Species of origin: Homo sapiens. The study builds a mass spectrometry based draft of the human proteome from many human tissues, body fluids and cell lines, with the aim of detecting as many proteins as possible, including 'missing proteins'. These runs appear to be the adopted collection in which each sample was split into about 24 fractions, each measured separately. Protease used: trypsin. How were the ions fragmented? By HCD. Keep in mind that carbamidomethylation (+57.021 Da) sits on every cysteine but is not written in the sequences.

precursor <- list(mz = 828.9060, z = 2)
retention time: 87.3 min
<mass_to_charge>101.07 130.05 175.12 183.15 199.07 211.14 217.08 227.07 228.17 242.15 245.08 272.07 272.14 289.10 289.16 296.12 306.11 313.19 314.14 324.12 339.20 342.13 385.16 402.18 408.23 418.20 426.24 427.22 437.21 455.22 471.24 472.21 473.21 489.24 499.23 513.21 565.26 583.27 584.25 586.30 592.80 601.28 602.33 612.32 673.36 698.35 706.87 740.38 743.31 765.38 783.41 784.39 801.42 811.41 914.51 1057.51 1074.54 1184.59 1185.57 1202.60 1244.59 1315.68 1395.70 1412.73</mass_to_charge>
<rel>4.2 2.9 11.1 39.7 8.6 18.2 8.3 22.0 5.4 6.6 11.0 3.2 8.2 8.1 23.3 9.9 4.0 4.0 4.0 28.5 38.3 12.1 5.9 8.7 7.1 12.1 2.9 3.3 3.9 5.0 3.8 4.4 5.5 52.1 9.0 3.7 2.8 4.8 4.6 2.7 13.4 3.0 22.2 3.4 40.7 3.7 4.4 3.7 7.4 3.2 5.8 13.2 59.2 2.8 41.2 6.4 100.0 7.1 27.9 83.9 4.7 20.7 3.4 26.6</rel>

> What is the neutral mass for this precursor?
The value is 1655.797 Da, the product of (m/z − 1.00728) and 2.

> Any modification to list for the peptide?
Yes. To report: acetylation on the N-terminus.

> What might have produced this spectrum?
(+42.01)-DSPIQCIQAIAENR (0.99)

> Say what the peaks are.
175.12 is y1 +R, 289.16 is y2 +N, 418.20 is y3 +E, 489.24 is y4 +A, 602.33 is y5 +I, 673.36 is y6 +A, 801.42 is y7 +Q, 914.51 is y8 +I, 1074.54 is y9 +C, 1202.60 is y10 +Q, 1315.68 is y11 +I, 1412.73 is y12 +P, 706.87 is y12++, 245.08 is b2 +(+42.01)-DS, 342.13 is b3 +P, 455.22 is b4 +I, 583.27 is b5 +Q, 743.31 is b6 +C, 272.14 is y2-NH3, 472.21 is y4-NH3, 783.41 is y7-H2O, 784.39 is y7-NH3, 1057.51 is y9-NH3, 1184.59 is y10-H2O, 1185.57 is y10-NH3, 592.80 is y10-H2O++, 1395.70 is y12-NH3, 698.35 is y12-NH3++, 227.07 is b2-H2O, 324.12 is b3-H2O, 437.21 is b4-H2O, 565.26 is b5-H2O, 130.05 is a1, 217.08 is a2, 314.14 is a3, 427.22 is a4, 183.15 is int. PI-CO, 211.14 is int. PI, 242.15 is int. IQ, 289.10 is int. QC, 313.19 is int. IQA, 339.20 is int. PIQ, 402.18 is int. IQC, 499.23 is int. PIQC, 612.32 is int. PIQCI, 740.38 is int. PIQCIQ, 101.07 is immonium Q

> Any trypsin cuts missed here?
None.

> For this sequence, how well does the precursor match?
m/z calculated: 828.9041. Resulting error: +2.2 ppm.

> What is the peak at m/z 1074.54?
m/z 1074.54 = y9; the last 9 residues (CIQAIAENR), charge 1+.